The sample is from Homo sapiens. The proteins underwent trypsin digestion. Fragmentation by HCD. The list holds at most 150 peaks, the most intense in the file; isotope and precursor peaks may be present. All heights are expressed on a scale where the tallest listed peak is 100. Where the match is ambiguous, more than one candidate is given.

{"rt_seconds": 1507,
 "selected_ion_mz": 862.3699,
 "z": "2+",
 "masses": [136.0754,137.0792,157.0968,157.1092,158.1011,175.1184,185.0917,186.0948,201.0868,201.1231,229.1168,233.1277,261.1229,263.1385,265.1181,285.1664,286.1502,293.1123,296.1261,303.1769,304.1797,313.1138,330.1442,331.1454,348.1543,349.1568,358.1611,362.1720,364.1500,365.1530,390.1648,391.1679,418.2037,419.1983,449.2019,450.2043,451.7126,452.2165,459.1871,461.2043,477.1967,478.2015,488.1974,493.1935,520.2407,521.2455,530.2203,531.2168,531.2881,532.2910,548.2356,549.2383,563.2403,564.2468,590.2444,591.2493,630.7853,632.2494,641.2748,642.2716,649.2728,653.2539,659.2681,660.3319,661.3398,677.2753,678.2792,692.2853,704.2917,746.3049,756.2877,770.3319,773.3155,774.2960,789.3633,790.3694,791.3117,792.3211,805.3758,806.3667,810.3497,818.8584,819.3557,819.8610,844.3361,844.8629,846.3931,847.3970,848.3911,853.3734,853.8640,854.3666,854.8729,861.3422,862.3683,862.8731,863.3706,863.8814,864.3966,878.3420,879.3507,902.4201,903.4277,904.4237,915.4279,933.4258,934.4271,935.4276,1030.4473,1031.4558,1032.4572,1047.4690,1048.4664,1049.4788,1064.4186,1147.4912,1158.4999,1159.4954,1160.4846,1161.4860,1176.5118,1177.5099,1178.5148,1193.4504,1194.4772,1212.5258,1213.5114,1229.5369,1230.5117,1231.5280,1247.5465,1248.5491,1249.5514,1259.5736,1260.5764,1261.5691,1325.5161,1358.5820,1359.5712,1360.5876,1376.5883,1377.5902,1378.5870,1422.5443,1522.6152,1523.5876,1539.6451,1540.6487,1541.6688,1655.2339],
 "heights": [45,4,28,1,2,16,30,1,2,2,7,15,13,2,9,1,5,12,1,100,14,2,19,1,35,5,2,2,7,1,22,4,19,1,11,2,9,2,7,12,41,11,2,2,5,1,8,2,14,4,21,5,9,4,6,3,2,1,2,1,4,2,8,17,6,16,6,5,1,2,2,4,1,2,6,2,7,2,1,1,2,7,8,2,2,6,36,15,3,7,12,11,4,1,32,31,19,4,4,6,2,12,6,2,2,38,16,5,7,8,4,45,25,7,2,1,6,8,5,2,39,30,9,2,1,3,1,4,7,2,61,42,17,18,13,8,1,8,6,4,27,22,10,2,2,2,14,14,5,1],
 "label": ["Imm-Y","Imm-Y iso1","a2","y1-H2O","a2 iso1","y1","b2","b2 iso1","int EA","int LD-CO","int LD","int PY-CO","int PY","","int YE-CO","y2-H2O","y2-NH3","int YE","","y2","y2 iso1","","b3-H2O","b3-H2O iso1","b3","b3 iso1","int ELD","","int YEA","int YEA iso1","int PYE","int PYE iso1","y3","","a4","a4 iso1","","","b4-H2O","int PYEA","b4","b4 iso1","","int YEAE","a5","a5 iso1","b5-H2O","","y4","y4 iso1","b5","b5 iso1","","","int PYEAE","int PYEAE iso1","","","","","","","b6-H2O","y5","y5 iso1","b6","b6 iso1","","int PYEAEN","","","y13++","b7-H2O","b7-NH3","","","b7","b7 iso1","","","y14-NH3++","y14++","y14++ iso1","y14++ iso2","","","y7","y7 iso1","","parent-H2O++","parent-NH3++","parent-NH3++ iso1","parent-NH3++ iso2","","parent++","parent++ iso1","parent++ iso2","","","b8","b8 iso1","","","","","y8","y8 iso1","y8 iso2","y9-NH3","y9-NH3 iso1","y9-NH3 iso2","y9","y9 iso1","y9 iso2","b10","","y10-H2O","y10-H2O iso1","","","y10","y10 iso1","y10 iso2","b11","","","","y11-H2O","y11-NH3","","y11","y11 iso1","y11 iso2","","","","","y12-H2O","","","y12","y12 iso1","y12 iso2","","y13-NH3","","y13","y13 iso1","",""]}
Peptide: SPYEAENSGEELDQR
Confidence: 99%
Not ruled out: none
Modifications: none
Elemental formula: C70H106N20O31
Theoretical neutral mass: 1722.7333 Da
Bond coverage: 13 of 14
Protein's organism: Homo sapiens
Precursor neutral mass: 1722.725 Da